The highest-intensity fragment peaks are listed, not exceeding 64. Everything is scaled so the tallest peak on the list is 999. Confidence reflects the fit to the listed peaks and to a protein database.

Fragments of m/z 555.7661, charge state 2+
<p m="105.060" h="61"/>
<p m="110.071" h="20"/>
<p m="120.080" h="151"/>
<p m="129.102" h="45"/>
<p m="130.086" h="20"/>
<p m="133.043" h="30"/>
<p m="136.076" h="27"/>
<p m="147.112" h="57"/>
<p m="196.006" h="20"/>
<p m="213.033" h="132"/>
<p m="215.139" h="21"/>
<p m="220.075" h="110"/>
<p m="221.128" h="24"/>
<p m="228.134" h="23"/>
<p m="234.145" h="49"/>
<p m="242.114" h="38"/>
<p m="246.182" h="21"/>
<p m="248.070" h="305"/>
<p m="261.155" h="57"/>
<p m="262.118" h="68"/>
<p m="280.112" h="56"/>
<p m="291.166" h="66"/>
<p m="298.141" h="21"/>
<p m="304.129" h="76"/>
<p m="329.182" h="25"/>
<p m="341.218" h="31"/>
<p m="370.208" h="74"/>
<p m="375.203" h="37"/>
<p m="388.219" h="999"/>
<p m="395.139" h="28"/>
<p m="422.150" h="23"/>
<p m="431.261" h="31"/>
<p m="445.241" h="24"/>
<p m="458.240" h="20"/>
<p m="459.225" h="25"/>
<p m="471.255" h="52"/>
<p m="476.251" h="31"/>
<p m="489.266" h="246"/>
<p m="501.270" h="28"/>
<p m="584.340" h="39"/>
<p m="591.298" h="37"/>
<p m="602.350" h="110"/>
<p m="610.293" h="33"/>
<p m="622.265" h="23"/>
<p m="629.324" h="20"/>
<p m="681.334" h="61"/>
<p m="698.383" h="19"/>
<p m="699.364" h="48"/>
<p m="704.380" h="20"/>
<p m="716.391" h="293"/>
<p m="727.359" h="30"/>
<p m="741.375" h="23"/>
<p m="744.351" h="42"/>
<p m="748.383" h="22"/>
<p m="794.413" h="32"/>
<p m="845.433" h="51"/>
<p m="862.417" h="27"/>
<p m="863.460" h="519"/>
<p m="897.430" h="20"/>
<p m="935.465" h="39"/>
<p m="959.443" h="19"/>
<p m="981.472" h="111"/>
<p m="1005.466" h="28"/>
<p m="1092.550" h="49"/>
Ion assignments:
y_1	147.112
y_2	234.145
y_3	291.166
y_4	388.219
y_5	489.266
y_6	602.350
y_7	716.391
y_8	863.460
b_2	248.070
b_3	395.139
b_5	622.265
y_1-H2O	129.102
y_1-NH3	130.086
y_4-H2O	370.208
y_5-H2O	471.255
y_6-H2O	584.340
y_7-H2O	698.383
y_7-NH3	699.364
a_2	220.075
internal LT	215.139
internal NL	228.134
internal PGS	242.114
internal FN	262.118
internal NLT	329.182
internal FNL	375.203
internal C[Carbamidomethyl]FN	422.150
internal FNLT	476.251
imm F	120.080
imm C(cam)	133.043
Peptide: SC[Carbamidomethyl]FNLTPGSK
Confidence: 0.99
Molecular formula: C47H75N13O16S | Monoisotopic mass: 1109.5175 Da | Mass error: +0.1 ppm | Matched intensity: 73% | Cleavages seen: 8 of 9 | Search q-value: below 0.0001 | Source protein: Uncharacterized protein (g.17160, A0A1B6FQJ2) | Protein positions: 559-568 | Neutral mass: 1109.518 Da | Residues whose order the peaks leave open: S1-C2
Apparently also in the isolation window: TRLEEDSQLTEDVK, 3+, precursor 554.94. Ions: y_2 246.182, y_5 591.298, b_5 629.324, y_6 704.380, b_6 744.351, b_8 959.443

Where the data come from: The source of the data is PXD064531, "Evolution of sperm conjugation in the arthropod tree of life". Conditions of this sample: organism: Cuerna striata; material: spermatostyles (pooled from several males); extract: SDS-PAGE gel slice, in-gel tryptic digest; fraction: gel slice 2. Digestion was done with trypsin. MS/MS acquired on Orbitrap Fusion Lumos.